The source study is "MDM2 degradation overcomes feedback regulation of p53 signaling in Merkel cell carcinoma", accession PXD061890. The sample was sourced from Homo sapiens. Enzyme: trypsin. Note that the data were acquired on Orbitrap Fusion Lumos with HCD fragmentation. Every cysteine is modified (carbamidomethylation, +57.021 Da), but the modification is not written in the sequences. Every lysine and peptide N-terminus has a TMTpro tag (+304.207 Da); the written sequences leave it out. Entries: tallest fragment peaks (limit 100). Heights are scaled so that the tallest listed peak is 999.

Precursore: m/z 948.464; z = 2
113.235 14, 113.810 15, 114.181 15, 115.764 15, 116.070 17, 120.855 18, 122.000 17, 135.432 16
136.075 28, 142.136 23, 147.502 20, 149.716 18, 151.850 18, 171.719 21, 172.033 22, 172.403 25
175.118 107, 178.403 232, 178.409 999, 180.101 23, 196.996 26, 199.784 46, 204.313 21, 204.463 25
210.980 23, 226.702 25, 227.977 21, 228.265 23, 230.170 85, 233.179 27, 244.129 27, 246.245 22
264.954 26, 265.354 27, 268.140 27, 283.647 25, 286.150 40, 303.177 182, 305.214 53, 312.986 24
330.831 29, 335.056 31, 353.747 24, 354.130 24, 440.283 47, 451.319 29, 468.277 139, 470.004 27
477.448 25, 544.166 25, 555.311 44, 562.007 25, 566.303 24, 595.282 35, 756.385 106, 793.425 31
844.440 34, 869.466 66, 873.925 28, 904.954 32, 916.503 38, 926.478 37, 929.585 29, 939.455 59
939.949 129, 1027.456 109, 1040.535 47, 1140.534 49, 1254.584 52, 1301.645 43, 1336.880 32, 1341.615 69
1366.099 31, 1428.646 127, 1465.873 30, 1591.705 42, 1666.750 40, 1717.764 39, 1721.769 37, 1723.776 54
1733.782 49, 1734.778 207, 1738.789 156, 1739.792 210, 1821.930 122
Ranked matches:
#1 YSSNLGNFNYEQR, probability 99%
Modified residues: only the fixed ones
Monoisotopic mass: 1894.9134 Da
Cleavages seen: 9 of 12
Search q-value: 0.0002
Species: Homo sapiens
Precursor neutral mass: 1894.913 Da
Order not fixed by the main ion series: G6-N7, F8-N9, Y10-E11
What each peak is: 175.118 -> y1, 303.177 -> y2, 595.282 -> y4, 1027.456 -> y8, 1140.534 -> y9, 1254.584 -> y10, 1341.615 -> y11, 1428.646 -> y12, 468.277 -> b1, 555.311 -> b2, 756.385 -> b4, 869.466 -> b5, 1040.535 -> b7, 1301.645 -> b9, 286.150 -> y2-NH3, 440.283 -> a1, 939.455 -> precursor-H2O^2, 939.949 -> precursor-NH3^2, 136.075 -> imm. Y, 305.214 -> intact tag